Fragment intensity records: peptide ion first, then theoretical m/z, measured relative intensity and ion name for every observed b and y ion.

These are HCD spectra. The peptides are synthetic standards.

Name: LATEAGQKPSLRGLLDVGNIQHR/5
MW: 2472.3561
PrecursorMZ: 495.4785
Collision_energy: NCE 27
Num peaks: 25
156.593 3 y2²⁺
175.119 17 y1
185.128 16 b2
220.622 5 y3²⁺
277.164 14 y4²⁺
286.176 5 b3
312.178 33 y2
334.185 22 y5²⁺
362.696 25 y6²⁺
412.230 71 y7²⁺
440.236 100 y3
492.261 10 b10²⁺
526.286 9 y9²⁺
550.977 5 b16³⁺
553.320 39 y4
558.985 36 y15³⁺
601.683 18 y16³⁺
644.369 8 y17³⁺
663.376 35 y18³⁺
667.363 18 y5
687.055 86 y19³⁺
724.385 41 y6
730.070 17 y20³⁺
825.962 10 b16²⁺
837.974 22 y15²⁺

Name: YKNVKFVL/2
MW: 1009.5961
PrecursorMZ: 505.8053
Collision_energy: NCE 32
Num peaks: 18
132.102 85 y1
231.170 56 y2
292.166 100 b2
317.190 7 b5²⁺
360.226 2 y6²⁺
378.239 7 y3
390.724 70 b6²⁺
406.208 48 b3
424.274 81 y7²⁺
440.258 56 b7²⁺
505.277 42 b4
506.334 68 y4
605.402 19 y5
633.372 25 b5
719.445 56 y6
780.440 34 b6
847.540 16 y7
879.509 17 b7

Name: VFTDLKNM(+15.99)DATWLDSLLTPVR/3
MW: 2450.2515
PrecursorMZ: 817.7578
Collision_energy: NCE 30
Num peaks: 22
175.119 6 y1
247.144 22 b2
348.192 8 b3
371.240 44 y3
463.219 8 b4
472.288 69 y4
576.303 5 b5
585.372 78 y5
626.798 9 b11²⁺
698.456 22 y6
719.837 4 b12²⁺
785.488 42 y7
833.893 5 b14²⁺
900.515 100 y8
1013.599 48 y9
1052.541 4 y18²⁺
1080.503 5 b9
1103.065 8 y19²⁺
1151.540 11 b10
1199.678 17 y10
1252.588 17 b11
1300.726 6 y11

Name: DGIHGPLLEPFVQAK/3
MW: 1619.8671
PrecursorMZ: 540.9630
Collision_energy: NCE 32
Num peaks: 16
147.113 5 y1
218.150 6 y2
296.676 1 y5²⁺
345.203 65 y6²⁺
346.208 18 y3
402.224 4 b8²⁺
423.199 16 b4
445.277 25 y4
480.220 16 b5
577.273 4 b6
592.345 29 y5
689.398 100 y6
690.357 77 b7
803.441 42 b8
818.441 6 y7
932.484 20 b9

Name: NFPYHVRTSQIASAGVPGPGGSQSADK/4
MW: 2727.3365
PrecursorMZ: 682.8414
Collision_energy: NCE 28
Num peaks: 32
147.113 3 y1
262.119 1 b2
262.140 1 y2
333.177 1 y3
359.171 1 b3
420.209 1 y4
423.701 35 y9²⁺
452.212 4 y10²⁺
500.738 100 y11²⁺
543.943 1 b15³⁺
548.267 1 y5
550.273 1 y12²⁺
615.804 3 b10²⁺
635.299 2 y6
672.346 5 b11²⁺
692.321 3 y7
693.336 1 y16²⁺
707.865 7 b12²⁺
749.342 6 y8
751.381 6 b13²⁺
758.362 1 b6
786.900 5 b14²⁺
815.410 60 b15²⁺
823.075 1 b25³⁺
846.395 11 y9
857.424 1 y19²⁺
864.944 22 b16²⁺
903.417 11 y10
941.982 2 b18²⁺
1000.469 12 y11
1343.686 1 b11
1629.813 1 b15

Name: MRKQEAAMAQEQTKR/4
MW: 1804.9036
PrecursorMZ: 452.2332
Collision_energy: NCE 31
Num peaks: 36
175.119 45 y1
202.634 8 y3²⁺
208.626 3 b3²⁺
266.664 7 y4²⁺
272.655 32 b4²⁺
288.149 25 b2
303.214 27 y2
331.185 7 y5²⁺
337.176 29 b5²⁺
354.850 2 y9³⁺
372.695 45 b6²⁺
395.214 24 y6²⁺
404.262 90 y3
408.213 61 b7²⁺
416.244 37 b3
430.733 96 y7²⁺
473.733 50 b8²⁺
496.253 100 y8²⁺
509.252 48 b9²⁺
531.772 87 y9²⁺
532.320 61 y4
544.302 20 b4
558.962 7 y14³⁺
567.290 42 y10²⁺
573.281 25 b10²⁺
631.812 13 y11²⁺
637.803 12 b11²⁺
661.363 76 y5
673.345 15 b5
744.382 14 b6
789.421 26 y6
815.419 15 b7
860.458 37 y7
946.460 4 b8
991.499 6 y8
1017.497 5 b9

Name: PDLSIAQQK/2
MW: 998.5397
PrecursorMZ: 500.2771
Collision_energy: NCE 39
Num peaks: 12
147.113 39 y1
213.087 100 b2
275.171 19 y2
326.171 18 b3
403.230 9 y3
413.203 13 b4
474.267 33 y4
526.287 4 b5
587.351 11 y5
674.383 26 y6
787.467 12 y7
902.494 18 y8

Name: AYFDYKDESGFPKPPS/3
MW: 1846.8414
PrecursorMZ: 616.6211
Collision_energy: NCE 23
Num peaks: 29
106.050 1 y1
203.103 8 y2
235.108 32 b2
263.155 21 y5²⁺
300.155 39 y3
336.689 3 y6²⁺
382.176 3 b3
408.716 1 y8²⁺
428.250 2 y4
497.203 3 b4
516.719 1 b8²⁺
525.303 53 y5
560.235 1 b9²⁺
594.798 4 y11²⁺
660.266 1 b5
662.280 3 b11²⁺
672.372 4 y6
676.330 13 y12²⁺
729.393 6 y7
733.844 25 y13²⁺
807.378 100 y14²⁺
816.425 3 y8
823.380 1 b14²⁺
888.909 4 y15²⁺
1032.431 2 b8
1060.495 1 y10
1119.463 2 b9
1176.484 13 b10
1323.553 3 b11

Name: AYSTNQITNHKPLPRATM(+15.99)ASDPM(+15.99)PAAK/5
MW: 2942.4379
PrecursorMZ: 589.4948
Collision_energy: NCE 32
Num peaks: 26
147.113 25 y1
193.624 8 y4²⁺
218.150 21 y2
235.108 47 b2
289.187 9 y3
315.668 69 y6²⁺
322.140 12 b3
386.240 100 y4
533.275 9 y5
537.230 4 b5
605.315 5 y17³⁺
630.328 78 y6
678.339 15 b12²⁺
689.015 7 y19³⁺
722.698 19 y20³⁺
738.353 11 y14²⁺
745.355 8 y7
760.393 21 y21³⁺
772.046 13 b21³⁺
803.079 8 y22³⁺
832.387 7 y8
841.093 13 y23³⁺
843.421 40 y16²⁺
907.469 5 y17²⁺
1056.536 16 b19²⁺
1157.566 5 b21²⁺

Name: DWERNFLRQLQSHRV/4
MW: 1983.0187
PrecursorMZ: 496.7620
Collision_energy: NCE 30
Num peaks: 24
118.086 6 y1
206.127 4 y3²⁺
249.643 8 y4²⁺
274.187 7 y2
302.114 10 b2
411.246 18 y3
415.876 3 b9³⁺
424.688 3 b6²⁺
428.583 3 y10³⁺
498.278 54 y4
512.294 13 y8²⁺
518.631 13 y12³⁺
559.281 7 b8²⁺
561.645 100 y13³⁺
568.836 15 y9²⁺
623.310 34 b9²⁺
623.671 14 y14³⁺
626.337 10 y5
642.370 6 y10²⁺
679.852 33 b10²⁺
699.392 3 y11²⁺
701.300 7 b5
743.881 13 b11²⁺
848.369 4 b6

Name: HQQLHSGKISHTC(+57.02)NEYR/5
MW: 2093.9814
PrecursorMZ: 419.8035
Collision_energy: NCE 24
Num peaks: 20
175.119 23 y1
306.163 5 b8³⁺
322.667 13 b5²⁺
338.182 100 y2
343.858 4 b9³⁺
366.183 6 b6²⁺
394.183 10 b3
418.555 49 b11³⁺
421.677 6 y6²⁺
452.237 22 b12³⁺
458.741 15 b8²⁺
467.225 31 y3
484.561 6 y12³⁺
505.581 31 b13³⁺
507.267 11 b4
530.248 6 y13³⁺
533.722 11 y8²⁺
543.595 70 b14³⁺
581.268 27 y4
586.609 7 b15³⁺

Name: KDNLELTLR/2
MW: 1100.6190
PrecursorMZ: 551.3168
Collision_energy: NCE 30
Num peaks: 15
175.119 19 y1
244.129 18 b2
288.203 6 y2
358.172 6 b3
389.251 16 y3
471.256 5 b4
502.335 34 y4
600.299 5 b5
631.377 56 y5
713.383 3 b6
744.461 24 y6
814.430 3 b7
858.504 55 y7
927.515 3 b8
973.531 100 y8

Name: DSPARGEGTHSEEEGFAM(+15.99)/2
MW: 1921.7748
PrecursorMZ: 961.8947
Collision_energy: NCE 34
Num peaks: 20
166.053 39 y1
237.090 49 y2
371.156 2 b4
384.159 7 y3
441.180 9 y4
504.728 12 b10²⁺
527.257 6 b5
548.244 18 b11²⁺
570.223 3 y5
612.766 25 b12²⁺
677.287 42 b13²⁺
713.321 20 b7
741.808 40 b14²⁺
770.319 100 b15²⁺
843.853 28 b16²⁺
871.390 15 b9
879.372 19 b17²⁺
1008.449 27 b10
1095.481 9 b11
1224.524 7 b12